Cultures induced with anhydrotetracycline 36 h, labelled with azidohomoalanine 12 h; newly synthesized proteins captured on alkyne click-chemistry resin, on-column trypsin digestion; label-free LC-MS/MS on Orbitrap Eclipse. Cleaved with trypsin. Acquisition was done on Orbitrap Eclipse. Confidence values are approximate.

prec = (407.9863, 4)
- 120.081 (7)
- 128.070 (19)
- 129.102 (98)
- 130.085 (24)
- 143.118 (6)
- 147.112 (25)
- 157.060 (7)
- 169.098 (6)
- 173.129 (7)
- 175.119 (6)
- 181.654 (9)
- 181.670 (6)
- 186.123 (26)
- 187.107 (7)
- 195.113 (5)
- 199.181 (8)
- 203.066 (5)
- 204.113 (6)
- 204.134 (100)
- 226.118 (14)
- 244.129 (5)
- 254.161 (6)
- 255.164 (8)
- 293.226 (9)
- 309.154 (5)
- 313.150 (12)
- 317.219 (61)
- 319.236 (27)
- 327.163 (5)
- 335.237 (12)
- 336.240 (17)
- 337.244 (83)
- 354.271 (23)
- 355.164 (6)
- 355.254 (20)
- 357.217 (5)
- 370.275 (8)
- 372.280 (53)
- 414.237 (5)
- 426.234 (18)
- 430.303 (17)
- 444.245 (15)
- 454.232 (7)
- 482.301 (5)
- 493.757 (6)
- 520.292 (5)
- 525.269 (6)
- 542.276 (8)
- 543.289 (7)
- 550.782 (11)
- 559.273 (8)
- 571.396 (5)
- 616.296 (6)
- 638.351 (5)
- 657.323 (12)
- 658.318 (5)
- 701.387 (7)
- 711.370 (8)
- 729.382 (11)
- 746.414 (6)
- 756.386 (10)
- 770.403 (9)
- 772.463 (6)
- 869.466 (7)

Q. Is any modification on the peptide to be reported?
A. Yes. Present: deamidation on N5.

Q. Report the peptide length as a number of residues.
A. The peptide has 15 residues.

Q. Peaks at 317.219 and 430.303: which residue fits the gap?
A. Subtraction gives 113.084, which matches the residue mass of leucine or isoleucine (L/I) (113.084).

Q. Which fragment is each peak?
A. y1 +K = 147.11; y2 +G = 204.13; y3 +I = 317.22; y4 +I = 430.30; y7 +ENV = 772.46; b2 +SD = 203.07; b4 +KL = 444.25; b5 +N[+0.9840] = 559.27; b6 +G = 616.30; b7 +L = 729.38; b9++ +KE = 493.76; b10++ +N = 550.78; y1-H2O = 129.10; y1-NH3 = 130.09; y2-H2O = 186.12; y2-NH3 = 187.11; b3-H2O = 313.15; b4-H2O = 426.23; b7-H2O = 711.37; b10-NH3++ = 542.28; a7 = 701.39; internal KLN[+0.9840]G = 414.24

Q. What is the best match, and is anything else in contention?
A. SDKLN[+0.9840]GLKENVIIGK [98%]